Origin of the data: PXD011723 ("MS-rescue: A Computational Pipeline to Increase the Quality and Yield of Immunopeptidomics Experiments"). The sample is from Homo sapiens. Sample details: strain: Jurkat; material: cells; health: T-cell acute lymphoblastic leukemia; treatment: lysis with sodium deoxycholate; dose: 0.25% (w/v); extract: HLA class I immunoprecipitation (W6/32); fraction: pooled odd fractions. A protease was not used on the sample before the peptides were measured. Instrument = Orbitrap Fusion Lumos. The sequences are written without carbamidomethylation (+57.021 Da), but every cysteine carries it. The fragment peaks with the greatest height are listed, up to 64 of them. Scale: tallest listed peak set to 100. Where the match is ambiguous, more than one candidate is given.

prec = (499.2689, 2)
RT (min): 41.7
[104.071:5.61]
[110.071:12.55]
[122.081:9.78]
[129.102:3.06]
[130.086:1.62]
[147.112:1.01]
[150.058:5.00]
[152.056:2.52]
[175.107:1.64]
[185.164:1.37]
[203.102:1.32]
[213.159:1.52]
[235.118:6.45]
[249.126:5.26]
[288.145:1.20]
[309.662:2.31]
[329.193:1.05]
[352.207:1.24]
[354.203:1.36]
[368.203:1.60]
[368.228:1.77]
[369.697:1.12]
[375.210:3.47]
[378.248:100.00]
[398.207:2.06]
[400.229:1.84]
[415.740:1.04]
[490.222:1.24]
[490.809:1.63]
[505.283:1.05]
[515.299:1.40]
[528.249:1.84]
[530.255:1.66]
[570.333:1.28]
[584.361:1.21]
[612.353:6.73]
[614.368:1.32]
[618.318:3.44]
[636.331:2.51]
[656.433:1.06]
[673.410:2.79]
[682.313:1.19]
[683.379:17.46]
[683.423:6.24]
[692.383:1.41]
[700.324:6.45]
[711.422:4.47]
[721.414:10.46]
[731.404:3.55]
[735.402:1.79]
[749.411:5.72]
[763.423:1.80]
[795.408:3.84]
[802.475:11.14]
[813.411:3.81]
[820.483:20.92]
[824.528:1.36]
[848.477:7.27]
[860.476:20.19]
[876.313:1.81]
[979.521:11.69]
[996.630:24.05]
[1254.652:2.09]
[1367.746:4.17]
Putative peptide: HPAAKMIVM, 99%
Molecular formula: C44H76N12O10S2 | Mass error: -1.6 ppm | Explained intensity: 33% | Bond coverage: 7 of 8 | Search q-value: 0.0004 | Organism: Homo sapiens | Precursor neutral mass: 996.523 Da | Residues the ladder does not order: A4-K5
Annotated peaks:
- 110.071: immonium H
- 150.058: y1
- 235.118: b2
- 249.126: y2
- 288.145: b3-H2O
- 309.662: b6-H2O^2
- 368.228: int(PAAK)
- 375.210: b7^2
- 415.740: b8-H2O^2
- 505.283: b5
- 612.353: int(PAAKMI)
- 618.318: b6-H2O
- 636.331: b6
- 692.383: y6
- 721.414: a7
- 731.404: b7-H2O
- 749.411: b7
- 763.423: y7
- 820.483: a8
- 848.477: b8
- 860.476: y8